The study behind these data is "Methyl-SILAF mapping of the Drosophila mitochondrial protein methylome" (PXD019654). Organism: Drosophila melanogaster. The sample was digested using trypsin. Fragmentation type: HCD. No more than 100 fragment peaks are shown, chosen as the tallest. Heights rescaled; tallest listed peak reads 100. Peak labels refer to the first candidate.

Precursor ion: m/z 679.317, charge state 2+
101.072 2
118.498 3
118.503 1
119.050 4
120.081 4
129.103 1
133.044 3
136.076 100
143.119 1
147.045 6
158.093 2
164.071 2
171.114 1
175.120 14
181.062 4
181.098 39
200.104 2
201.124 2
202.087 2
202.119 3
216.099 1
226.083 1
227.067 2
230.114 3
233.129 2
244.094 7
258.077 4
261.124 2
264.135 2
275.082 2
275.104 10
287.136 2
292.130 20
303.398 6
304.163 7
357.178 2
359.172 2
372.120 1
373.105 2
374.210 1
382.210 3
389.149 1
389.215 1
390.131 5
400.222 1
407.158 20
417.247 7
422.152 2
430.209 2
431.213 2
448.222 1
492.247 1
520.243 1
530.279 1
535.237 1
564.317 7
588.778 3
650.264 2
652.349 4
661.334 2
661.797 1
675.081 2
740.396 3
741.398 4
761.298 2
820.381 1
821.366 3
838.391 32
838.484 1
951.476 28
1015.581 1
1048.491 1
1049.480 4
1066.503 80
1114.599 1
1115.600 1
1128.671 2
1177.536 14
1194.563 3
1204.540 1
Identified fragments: [(175.120, "y1 +R"), (304.163, "y2 +E"), (417.247, "y3 +L"), (564.317, "y4 +F"), (838.391, "y6 +C(+57.02)N"), (951.476, "y7 +L"), (1066.503, "y8 +D"), (1194.563, "y9 +Q"), (292.130, "b2 +YQ"), (407.158, "b3 +D"), (520.243, "b4 +L"), (158.093, "y1-NH3"), (287.136, "y2-NH3"), (400.222, "y3-NH3"), (661.334, "y5-NH3"), (820.381, "y6-H2O"), (821.366, "y6-NH3"), (1048.491, "y8-H2O"), (1049.480, "y8-NH3"), (1177.536, "y9-NH3"), (588.778, "y9-H2O^2"), (275.104, "b2-NH3"), (389.149, "b3-H2O"), (390.131, "b3-NH3"), (264.135, "a2"), (492.247, "a4"), (216.099, "int QD-CO"), (244.094, "int QD"), (275.082, "int C(+57.02)N"), (357.178, "int QDL"), (422.152, "int C(+57.02)NF"), (535.237, "int LC(+57.02)NF"), (101.072, "Imm-Q"), (120.081, "Imm-F"), (133.044, "Imm-C(cam)"), (136.076, "Imm-Y")]
Proposed sequence: YQDLC(+57.02)NFLER
Match confidence: confident, 99%
Backbone bonds with an ion: 8 of 9
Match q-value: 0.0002
Protein match: GH17623p (CG3364, Q7K332)
Residues: 12-21
Species: Drosophila melanogaster
Precursor neutral mass: 1356.619 Da
Order not fixed by the main ion series: C5-N6